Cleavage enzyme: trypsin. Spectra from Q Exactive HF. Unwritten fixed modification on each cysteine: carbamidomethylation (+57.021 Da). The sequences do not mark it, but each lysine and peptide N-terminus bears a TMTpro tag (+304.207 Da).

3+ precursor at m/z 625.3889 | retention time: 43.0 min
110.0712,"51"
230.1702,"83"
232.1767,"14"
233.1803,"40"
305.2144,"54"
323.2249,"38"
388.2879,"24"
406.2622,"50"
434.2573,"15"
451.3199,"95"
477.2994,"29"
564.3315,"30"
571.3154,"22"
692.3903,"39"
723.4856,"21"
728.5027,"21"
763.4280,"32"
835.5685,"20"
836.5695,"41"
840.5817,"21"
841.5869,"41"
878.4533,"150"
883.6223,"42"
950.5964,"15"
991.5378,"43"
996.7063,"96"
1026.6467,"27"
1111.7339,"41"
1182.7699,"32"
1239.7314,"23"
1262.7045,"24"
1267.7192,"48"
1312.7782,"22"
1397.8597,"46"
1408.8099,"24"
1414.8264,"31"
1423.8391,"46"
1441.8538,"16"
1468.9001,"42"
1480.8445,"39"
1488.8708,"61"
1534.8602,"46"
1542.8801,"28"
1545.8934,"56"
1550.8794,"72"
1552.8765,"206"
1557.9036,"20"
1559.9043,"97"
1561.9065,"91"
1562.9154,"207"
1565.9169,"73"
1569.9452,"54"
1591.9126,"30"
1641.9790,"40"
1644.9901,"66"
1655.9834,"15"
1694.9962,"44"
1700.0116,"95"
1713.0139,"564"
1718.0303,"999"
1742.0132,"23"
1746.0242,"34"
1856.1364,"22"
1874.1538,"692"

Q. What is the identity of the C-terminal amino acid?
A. Lysine, symbol K.

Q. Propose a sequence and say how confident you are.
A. TASQADIKK - 99%

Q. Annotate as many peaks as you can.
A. 305.21 -> whole tag; 406.26 -> b(1); 451.32 -> y(1); 477.30 -> b(2); 564.33 -> b(3); 692.39 -> b(4); 763.43 -> b(5); 878.45 -> b(6); 883.62 -> y(2); 991.54 -> b(7); 996.71 -> y(3); 1111.73 -> y(4); 1182.77 -> y(5); 1397.86 -> y(7); 1423.84 -> b(8); 1468.90 -> y(8); 1874.15 -> prec

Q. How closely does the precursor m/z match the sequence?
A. Compared with the calculated m/z (625.3891), the error amounts to -0.3 ppm.

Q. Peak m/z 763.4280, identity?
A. The ion at m/z 763.4280 is b(5), corresponding to the first 5 residues (TASQA), charge 1+.